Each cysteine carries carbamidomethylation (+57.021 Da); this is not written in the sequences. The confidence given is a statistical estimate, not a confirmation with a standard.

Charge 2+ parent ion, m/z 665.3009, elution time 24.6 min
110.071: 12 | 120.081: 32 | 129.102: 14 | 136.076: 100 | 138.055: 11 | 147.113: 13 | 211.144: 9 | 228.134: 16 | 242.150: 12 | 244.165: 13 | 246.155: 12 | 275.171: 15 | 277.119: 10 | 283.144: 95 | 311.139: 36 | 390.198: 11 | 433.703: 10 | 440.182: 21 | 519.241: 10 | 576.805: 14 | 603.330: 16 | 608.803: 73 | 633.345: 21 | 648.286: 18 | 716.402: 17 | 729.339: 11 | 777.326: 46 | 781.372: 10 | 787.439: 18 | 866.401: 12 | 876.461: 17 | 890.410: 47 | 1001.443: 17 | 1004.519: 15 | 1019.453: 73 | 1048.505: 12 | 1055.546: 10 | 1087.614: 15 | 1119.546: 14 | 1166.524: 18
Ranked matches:
1. YFEIEEEDGAK (0.90)
Modified residues: none
Elemental formula: C59H84N12O23
Intensity explained: 61%
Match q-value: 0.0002
Observed mass: 1328.587 Da
Residues the ladder does not order: G9-A10
Fragment annotation:
110.071: 12 (?) | 120.081: 32 (F immonium) | 129.102: 14 (y_1-H2O) | 136.076: 100 (Y immonium) | 138.055: 11 (?) | 147.113: 13 (y_1) | 211.144: 9 (?) | 228.134: 16 (?) | 242.150: 12 (?) | 244.165: 13 (?) | 246.155: 12 (?) | 275.171: 15 (y_3) | 277.119: 10 (internal FE) | 283.144: 95 (a_2) | 311.139: 36 (b_2) | 390.198: 11 (y_4) | 433.703: 10 (?) | 440.182: 21 (b_3) | 519.241: 10 (y_5) | 576.805: 14 (?) | 603.330: 16 (?) | 608.803: 73 (?) | 633.345: 21 (?) | 648.286: 18 (y_6) | 716.402: 17 (?) | 729.339: 11 (?) | 777.326: 46 (y_7) | 781.372: 10 (?) | 787.439: 18 (?) | 866.401: 12 (?) | 876.461: 17 (?) | 890.410: 47 (y_8) | 1001.443: 17 (y_9-H2O) | 1004.519: 15 (?) | 1019.453: 73 (y_9) | 1048.505: 12 (?) | 1055.546: 10 (?) | 1087.614: 15 (?) | 1119.546: 14 (?) | 1166.524: 18 (y_10)

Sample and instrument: Species: Scophthalmus maximus. Sample conditions: material: liver lipid droplets; time: 48 hours post-injection; treatment: PBS injection (control). Proteolysis was carried out with trypsin. MS instrument: Q Exactive HF | fragmentation: HCD.